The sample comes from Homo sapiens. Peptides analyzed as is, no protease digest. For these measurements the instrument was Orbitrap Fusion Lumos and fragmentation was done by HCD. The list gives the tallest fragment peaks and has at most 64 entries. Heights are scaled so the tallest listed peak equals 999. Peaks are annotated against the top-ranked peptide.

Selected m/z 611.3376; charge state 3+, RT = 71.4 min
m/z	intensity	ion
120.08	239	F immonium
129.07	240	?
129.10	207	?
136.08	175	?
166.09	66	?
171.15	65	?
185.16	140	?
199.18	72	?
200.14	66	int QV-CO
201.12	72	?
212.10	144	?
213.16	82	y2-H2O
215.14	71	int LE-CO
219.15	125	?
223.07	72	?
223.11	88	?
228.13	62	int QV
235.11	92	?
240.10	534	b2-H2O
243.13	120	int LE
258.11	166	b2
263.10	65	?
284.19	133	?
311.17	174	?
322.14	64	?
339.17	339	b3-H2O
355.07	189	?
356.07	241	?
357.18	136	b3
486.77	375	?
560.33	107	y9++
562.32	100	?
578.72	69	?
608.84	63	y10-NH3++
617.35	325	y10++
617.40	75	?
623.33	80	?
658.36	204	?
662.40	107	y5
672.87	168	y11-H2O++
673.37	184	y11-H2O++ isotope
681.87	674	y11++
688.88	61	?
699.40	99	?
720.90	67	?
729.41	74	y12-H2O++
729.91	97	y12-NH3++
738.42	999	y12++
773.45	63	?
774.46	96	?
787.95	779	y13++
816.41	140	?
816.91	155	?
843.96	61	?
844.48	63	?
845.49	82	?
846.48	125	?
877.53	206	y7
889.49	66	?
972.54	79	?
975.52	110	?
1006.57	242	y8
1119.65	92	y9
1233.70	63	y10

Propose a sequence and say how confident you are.
EQVLENLESKRFQLV, near certain

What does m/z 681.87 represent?
m/z 681.87 represents y11++, namely the last 11 residues (ENLESKRFQLV), charge 2+.

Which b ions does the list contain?
b2 and b3.

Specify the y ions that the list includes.
y5, y7, y8, y9, y10, y11, y12 and y13.

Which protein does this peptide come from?
Thiosulfate sulfurtransferase (TST, Q16762), residues 166 to 180.